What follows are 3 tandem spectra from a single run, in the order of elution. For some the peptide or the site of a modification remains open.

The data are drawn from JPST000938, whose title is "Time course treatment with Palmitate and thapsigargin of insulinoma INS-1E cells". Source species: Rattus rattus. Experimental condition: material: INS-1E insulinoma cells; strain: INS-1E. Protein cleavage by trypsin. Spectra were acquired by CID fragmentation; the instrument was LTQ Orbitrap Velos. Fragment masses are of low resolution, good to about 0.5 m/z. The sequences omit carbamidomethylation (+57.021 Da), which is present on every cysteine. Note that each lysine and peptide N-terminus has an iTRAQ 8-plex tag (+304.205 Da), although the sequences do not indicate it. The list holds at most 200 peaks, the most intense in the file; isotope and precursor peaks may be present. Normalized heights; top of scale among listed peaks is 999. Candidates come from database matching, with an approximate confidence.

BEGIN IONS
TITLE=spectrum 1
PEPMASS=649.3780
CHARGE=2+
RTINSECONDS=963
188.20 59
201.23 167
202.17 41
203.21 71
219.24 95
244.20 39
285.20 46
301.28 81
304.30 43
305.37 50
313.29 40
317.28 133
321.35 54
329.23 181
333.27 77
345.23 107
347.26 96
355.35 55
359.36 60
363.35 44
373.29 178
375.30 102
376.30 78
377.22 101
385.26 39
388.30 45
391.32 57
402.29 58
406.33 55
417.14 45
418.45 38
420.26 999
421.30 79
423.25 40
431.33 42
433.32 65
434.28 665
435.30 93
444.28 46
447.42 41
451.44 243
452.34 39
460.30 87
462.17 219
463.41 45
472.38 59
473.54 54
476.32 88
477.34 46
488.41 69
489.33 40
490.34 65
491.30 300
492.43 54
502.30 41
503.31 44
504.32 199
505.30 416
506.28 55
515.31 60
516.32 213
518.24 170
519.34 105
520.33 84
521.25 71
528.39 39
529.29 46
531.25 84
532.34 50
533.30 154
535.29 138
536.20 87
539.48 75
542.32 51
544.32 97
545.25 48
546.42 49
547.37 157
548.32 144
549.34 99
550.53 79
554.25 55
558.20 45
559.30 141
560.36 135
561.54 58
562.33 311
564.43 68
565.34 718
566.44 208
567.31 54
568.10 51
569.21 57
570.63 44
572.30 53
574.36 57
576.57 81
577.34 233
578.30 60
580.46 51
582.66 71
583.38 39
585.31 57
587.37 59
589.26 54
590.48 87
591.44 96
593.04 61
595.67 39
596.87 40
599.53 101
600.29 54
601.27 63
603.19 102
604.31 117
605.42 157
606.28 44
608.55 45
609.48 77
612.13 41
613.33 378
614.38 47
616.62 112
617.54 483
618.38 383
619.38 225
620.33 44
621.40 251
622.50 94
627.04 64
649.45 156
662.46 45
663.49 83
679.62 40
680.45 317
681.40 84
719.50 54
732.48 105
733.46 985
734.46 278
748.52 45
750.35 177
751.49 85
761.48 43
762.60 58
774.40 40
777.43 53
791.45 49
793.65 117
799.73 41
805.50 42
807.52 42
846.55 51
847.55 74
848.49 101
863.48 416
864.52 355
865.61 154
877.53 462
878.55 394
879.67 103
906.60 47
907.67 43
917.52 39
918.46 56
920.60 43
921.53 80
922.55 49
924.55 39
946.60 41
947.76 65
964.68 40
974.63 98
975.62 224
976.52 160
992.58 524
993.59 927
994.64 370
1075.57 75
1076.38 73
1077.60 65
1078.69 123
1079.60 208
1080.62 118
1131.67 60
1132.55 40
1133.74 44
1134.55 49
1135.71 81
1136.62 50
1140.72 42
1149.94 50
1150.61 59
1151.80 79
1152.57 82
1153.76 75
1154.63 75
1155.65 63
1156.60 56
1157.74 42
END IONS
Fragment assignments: none
Best match: no peptide assigned

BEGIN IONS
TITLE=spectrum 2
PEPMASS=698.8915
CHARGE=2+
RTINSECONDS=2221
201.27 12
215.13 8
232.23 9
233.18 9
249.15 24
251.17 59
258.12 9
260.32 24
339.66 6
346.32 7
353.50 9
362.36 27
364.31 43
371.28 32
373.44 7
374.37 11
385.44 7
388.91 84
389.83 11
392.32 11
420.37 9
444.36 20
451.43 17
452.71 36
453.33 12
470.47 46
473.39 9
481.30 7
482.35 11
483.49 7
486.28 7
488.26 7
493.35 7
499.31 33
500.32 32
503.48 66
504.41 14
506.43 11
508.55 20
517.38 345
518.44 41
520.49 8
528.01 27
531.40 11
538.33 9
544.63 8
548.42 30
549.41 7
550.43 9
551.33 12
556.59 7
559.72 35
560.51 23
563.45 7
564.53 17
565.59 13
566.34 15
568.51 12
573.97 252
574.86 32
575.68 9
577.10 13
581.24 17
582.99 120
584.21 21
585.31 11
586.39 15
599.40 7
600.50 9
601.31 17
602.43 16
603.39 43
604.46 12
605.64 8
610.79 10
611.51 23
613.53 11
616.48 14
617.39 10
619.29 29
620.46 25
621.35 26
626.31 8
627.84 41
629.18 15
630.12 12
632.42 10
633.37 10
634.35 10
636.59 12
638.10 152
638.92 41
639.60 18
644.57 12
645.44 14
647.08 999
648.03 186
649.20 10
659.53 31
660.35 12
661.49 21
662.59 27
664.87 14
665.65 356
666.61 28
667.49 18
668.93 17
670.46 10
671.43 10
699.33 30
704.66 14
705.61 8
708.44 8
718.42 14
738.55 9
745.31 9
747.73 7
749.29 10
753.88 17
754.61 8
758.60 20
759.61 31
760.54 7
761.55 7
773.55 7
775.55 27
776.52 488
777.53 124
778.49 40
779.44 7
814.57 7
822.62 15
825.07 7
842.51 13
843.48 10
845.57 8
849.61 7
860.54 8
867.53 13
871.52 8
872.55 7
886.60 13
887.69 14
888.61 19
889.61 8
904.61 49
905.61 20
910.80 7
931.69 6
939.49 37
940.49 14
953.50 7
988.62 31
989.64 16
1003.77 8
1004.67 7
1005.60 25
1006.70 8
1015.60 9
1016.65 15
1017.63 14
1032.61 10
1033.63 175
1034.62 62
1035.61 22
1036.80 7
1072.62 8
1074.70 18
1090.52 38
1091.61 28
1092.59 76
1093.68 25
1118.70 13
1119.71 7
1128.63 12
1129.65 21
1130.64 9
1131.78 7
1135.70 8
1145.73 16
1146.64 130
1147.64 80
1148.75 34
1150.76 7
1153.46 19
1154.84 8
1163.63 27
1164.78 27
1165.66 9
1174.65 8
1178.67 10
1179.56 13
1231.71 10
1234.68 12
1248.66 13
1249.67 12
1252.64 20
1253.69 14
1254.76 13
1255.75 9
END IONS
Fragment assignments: y7 = 775.55, b1 = 362.36
Best match: GM(ox)LVTGTLER
Confidence: speculative

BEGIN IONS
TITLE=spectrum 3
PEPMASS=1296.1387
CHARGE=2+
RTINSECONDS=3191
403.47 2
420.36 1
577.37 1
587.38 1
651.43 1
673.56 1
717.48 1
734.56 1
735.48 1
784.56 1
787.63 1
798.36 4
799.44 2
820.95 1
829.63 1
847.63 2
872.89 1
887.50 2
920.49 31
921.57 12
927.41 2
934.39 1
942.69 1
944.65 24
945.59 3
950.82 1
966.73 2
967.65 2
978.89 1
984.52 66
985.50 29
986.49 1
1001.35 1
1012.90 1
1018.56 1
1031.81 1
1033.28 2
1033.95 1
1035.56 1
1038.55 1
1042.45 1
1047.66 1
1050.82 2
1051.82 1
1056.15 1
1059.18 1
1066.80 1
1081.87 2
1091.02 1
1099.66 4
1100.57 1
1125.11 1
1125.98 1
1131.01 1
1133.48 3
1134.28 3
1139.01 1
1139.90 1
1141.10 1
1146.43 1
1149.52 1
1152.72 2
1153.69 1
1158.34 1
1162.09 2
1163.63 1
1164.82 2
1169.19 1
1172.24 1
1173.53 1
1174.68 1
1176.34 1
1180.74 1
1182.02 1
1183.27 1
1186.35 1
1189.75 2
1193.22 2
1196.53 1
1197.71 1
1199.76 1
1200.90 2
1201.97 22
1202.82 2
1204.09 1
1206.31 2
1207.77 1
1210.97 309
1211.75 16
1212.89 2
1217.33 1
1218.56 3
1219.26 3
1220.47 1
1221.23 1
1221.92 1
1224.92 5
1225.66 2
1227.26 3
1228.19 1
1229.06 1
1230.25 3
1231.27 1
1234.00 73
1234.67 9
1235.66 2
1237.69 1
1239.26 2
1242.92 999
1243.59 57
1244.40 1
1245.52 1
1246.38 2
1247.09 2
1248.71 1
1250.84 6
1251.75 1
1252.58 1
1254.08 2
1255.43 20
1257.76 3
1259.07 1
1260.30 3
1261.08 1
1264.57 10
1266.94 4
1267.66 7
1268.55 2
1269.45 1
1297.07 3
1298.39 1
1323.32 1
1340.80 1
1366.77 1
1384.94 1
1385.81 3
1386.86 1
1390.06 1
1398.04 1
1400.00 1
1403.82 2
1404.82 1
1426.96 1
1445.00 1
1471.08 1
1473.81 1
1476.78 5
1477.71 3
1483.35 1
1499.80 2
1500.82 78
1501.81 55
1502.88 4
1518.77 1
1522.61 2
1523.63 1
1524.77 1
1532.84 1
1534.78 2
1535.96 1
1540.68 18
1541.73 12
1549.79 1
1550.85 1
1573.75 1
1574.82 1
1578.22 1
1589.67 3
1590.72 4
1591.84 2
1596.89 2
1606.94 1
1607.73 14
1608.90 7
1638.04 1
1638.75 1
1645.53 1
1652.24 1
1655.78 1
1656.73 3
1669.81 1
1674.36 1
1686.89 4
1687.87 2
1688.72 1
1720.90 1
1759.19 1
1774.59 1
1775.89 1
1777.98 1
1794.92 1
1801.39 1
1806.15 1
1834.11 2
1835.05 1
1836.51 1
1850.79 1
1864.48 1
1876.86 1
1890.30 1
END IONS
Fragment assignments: none
Best match: no peptide assigned